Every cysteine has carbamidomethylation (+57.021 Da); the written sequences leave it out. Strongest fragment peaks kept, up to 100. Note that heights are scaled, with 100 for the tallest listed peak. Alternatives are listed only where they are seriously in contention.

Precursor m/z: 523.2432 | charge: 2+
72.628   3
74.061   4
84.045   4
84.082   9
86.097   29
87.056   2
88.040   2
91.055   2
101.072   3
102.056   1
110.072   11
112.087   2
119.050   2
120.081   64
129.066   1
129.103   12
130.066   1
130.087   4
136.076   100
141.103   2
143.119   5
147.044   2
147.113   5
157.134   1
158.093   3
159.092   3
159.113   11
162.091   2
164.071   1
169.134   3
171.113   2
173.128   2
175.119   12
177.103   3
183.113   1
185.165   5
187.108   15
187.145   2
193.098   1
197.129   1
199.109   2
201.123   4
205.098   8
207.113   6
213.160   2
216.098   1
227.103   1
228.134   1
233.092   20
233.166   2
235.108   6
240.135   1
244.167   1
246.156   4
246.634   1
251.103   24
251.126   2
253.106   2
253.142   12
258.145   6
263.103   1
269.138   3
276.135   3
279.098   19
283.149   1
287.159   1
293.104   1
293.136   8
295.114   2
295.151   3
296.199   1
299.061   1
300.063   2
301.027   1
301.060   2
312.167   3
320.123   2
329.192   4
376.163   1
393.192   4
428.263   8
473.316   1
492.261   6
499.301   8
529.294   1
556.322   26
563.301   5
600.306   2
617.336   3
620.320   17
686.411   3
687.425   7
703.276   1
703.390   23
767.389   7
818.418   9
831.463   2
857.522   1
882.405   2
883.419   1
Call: YDFGAVM[Oxidation]AR
ID confidence: 0.99
Alternative assignments: -
PTMs: oxidation on M7
Formula: C46H68N12O14S
Backbone bonds with an ion: 7 of 8
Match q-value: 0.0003
Taxon: Nitrospira moscoviensis
Residues the ladder does not order: Y1-D2
Labelled peaks: 136.076 is immonium Y; 120.081 is immonium F; 556.322 is y(6)-CH4SO; 251.103 is a(2); 703.390 is y(7)-CH4SO; 279.098 is b(2); 620.320 is y(6); 175.119 is y(1); 818.418 is y(8)-CH4SO; 499.301 is y(5)-CH4SO; 205.098 is int(FG); 428.263 is y(4)-CH4SO; 767.389 is y(7); 492.261 is y(4); 235.108 is int(DF-CO); 563.301 is y(5); 143.119 is int(AV-CO); 393.192 is y(3); 246.156 is y(2); 329.192 is y(3)-CH4SO; 101.072 is int(GA-CO); 177.103 is int(FG-CO); 276.135 is int(FGA); 158.093 is y(1)-NH3; 320.123 is int(DFG); 112.087 is immonium R-NH3; 171.113 is int(AV); 88.040 is immonium D; 129.066 is int(GA); 228.134 is int(GAV); 263.103 is int(DF); 246.634 is y(4)^2; 376.163 is y(3)-NH3

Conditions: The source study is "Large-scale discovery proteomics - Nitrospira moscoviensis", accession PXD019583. The sample originates from Nitrospira moscoviensis. Sample details: strain: M-1; genome: NZ_CP011801.1; material: cells; medium: NOB mineral salts medium with nitrite; setting: membrane bioreactor, steady state; extract: membrane protein fraction (DDM solubilised). The proteins had been digested by trypsin. Note that the instrument was Q Exactive.